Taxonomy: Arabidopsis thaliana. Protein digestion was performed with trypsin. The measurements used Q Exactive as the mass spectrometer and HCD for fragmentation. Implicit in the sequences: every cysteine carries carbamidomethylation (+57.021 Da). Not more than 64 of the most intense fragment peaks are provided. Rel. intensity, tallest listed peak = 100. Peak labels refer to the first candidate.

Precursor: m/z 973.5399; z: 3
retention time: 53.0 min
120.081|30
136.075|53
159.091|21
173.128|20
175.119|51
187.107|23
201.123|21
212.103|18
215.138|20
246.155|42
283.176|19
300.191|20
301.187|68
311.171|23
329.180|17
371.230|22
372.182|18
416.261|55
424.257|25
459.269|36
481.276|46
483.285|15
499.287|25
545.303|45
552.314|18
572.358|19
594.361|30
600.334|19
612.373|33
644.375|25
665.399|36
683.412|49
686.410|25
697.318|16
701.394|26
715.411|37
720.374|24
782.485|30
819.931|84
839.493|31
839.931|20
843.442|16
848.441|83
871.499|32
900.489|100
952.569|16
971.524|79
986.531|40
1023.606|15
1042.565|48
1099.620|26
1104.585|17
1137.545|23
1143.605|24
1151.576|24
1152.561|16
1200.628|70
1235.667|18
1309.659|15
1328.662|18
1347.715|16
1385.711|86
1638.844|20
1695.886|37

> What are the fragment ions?
173.128 [internal SI-CO] | 175.119 [y1] | 187.107 [b2] | 201.123 [internal SI] | 212.103 [internal GPG] | 246.155 [y2] | 300.191 [b3] | 311.171 [internal GPGV] | 329.180 [internal GLAS] | 371.230 [b4] | 416.261 [y4] | 424.257 [b5-H2O] | 481.276 [b6-H2O] | 499.287 [b6] | 545.303 [y5] | 594.361 [b7-H2O] | 612.373 [b7] | 644.375 [y6] | 665.399 [b8-H2O] | 683.412 [b8] | 715.411 [y7] | 782.485 [b9] | 819.931 [y18++] | 839.493 [b10] | 839.931 [y19-NH3++] | 848.441 [y19++] | 900.489 [y9] | 952.569 [b11] | 971.524 [y10] | 1023.606 [b12] | 1042.565 [y11] | 1143.605 [y12] | 1200.628 [y13] | 1385.711 [y15] | 1638.844 [y18] | 1695.886 [y19]

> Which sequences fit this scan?
SVIAAGLAVGLASIGPGVGQGTAAGQAVEGIAR
How sure: 99%